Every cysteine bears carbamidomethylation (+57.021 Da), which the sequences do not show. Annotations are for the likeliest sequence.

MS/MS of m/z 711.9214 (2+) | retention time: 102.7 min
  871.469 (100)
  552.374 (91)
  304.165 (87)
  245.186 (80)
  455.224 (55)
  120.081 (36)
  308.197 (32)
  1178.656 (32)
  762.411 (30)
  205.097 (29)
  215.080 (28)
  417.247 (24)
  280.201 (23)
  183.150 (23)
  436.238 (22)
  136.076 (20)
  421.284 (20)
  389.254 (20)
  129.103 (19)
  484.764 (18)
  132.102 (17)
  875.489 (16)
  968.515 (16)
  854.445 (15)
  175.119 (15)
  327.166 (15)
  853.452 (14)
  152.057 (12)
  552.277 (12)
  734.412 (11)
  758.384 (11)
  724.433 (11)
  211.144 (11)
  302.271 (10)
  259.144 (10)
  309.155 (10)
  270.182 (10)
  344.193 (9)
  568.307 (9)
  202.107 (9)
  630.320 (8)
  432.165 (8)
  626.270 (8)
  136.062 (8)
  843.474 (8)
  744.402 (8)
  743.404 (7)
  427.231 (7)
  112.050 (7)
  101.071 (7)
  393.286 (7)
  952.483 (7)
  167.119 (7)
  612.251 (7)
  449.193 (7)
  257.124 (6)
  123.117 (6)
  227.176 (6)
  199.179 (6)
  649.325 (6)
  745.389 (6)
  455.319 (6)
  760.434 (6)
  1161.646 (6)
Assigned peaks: y1 +L = 132.102, y2 +I = 245.186, y4 +PI = 455.319, y5 +P = 552.374, b2 +FG = 205.097, b3 +V = 304.165, b4 +L = 417.247, b7 +PTQ = 743.404, b8 +Q = 871.469, b9 +P = 968.515, b11 +PI = 1178.656, y2-H2O = 227.176, b8-H2O = 853.452, b8-NH3 = 854.445, b11-NH3 = 1161.646, a4 = 389.254, a8 = 843.474, int(LP-CO) = 183.150, int(LP) = 211.144, int(QQ) = 257.124, int(GVL) = 270.182, int(PPI) = 308.197, int(PTQ-H2O) = 309.155, int(PTQ) = 327.166, int(PTQQ) = 455.224, int(PTQQP) = 552.277, int(PTQQPP) = 649.325, Q immonium = 101.071, F immonium = 120.081
Interpretation: FGVLPTQQPPIIL
Est. probability: 99%
Elemental formula: C69H111N15O17
Precursor error: +0.0 ppm
Share of listed intensity explained: 65%
Backbone bonds with an ion: 8 of 12
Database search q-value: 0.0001
From protein: Nucleolar protein 10 (Esi_0236_0008, D7FSK9)
Location: 51-63
Species: Ectocarpus siliculosus
Precursor neutral mass: 1421.828 Da
Residues whose order the peaks leave open: F1-G2, P5-Q7, P10-I11

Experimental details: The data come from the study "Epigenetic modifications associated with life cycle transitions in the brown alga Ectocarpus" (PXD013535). Source organism: Ectocarpus siliculosus. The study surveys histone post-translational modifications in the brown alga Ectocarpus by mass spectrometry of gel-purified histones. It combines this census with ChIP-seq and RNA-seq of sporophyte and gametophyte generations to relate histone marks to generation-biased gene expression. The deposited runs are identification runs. Conditions of this sample: strain: Ec32; material: histones from isolated nuclei; extract: acid-extracted histones, SDS-PAGE gel band, protease digest. The proteins underwent trypsin digestion. MS instrument: Q Exactive HF-X | fragmentation: HCD.